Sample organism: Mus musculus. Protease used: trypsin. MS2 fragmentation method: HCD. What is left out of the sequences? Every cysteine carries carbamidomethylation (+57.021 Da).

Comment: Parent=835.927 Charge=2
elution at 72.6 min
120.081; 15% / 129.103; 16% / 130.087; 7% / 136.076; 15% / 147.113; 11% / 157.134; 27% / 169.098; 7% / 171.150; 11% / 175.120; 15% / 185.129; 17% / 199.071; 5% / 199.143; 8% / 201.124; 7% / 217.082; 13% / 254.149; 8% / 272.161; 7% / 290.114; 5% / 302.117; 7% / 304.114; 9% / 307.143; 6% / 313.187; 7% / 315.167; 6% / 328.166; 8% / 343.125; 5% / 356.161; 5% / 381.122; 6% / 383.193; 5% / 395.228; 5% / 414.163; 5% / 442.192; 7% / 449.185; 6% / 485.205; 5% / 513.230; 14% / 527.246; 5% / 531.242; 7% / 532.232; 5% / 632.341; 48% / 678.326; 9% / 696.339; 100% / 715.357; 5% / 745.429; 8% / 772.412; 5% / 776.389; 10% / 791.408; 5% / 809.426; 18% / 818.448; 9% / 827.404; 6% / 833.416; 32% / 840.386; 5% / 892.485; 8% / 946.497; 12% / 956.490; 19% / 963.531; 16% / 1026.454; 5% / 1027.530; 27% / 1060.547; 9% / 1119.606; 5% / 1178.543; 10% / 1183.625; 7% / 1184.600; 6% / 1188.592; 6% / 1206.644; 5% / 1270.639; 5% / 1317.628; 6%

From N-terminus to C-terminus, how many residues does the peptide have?
The peptide is 16 residues long.

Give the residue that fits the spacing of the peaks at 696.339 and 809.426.
Peak-to-peak difference 113.087; matches leucine or isoleucine (L/I), residue mass 113.084.

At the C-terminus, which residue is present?
Lysine, symbol K.

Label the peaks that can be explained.
147.113: y1 +K, 395.228: y3 +FT, 696.339: y6 +PGM(ox), 809.426: y7 +I, 956.490: y8 +F, 1027.530: y9 +A, 1183.625: y11 +GV, 1270.639: y12 +S, 185.129: b2 +AI, 272.161: b3 +S, 715.357: b8, 129.103: y1-H2O, 130.087: y1-NH3, 632.341: y6-CH4SO, 678.326: y6-H2O, 745.429: y7-CH4SO, 791.408: y7-H2O, 963.531: y9-CH4SO, 1206.644: y12-CH4SO, 254.149: b3-H2O, 383.193: b4-H2O, 527.246: b6-H2O, 157.134: a2, 827.404: precursor-NH3²⁺, 199.071: int. SE-H2O, 201.124: int. IS, 217.082: int. SE, 302.117: int. PGM(ox), 304.114: int. SES, 315.167: int. SGVA, 449.185: int. PGM(ox)F, 120.081: immonium F

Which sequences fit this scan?
AISESGVAFIPGM(ox)FTK
Confidence: 99%